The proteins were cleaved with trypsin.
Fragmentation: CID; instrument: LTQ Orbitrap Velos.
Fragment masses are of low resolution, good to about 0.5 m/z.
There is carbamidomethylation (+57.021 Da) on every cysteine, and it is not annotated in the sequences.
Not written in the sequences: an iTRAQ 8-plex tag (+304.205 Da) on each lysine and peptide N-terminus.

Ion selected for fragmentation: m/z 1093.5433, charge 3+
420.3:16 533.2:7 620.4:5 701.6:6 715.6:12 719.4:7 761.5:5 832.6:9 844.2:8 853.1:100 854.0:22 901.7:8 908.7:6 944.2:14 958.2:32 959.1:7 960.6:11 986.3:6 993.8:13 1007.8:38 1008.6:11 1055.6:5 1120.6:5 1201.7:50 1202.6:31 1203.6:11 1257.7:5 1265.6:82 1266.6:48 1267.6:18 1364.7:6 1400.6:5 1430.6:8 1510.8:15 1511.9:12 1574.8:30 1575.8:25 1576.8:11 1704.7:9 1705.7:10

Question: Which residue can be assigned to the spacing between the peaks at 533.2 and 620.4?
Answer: The match is serine (S): gap 87.2, residue mass 87.0.

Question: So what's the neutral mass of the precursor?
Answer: 3277.608 Da, i.e. (m/z − 1.00728) × 3.

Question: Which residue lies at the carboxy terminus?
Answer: R, arginine.

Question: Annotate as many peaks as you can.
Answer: 761.5 y7 | 908.7 y8 | 1055.6 y9 | 1265.6 y11 | 1574.8 y14 | 420.3 b1 | 533.2 b2 | 620.4 b3 | 719.4 b4 | 832.6 b5 | 960.6 b6 | 1120.6 b7 | 1257.7 b8 | 715.6 b10^2+ | 1704.7 b12 | 853.1 b12^2+ | 901.7 b13^2+ | 958.2 b14^2+ | 1007.8 b15^2+ | 701.6 b4-18 | 1266.6 y11 isotope | 1575.8 y14 isotope | 1705.7 b12 isotope

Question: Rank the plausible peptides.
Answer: DISVLQCHGDCDPLVPLM(+15.99)FGSLTVER [99%]

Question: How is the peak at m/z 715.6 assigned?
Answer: Peak at m/z 715.6, assigned b10^2+: the first 10 residues (DISVLQCHGD), charge 2+.

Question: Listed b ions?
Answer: b1, b2, b3, b4, b5, b6, b7, b8, b10, b12, b13, b14 and b15.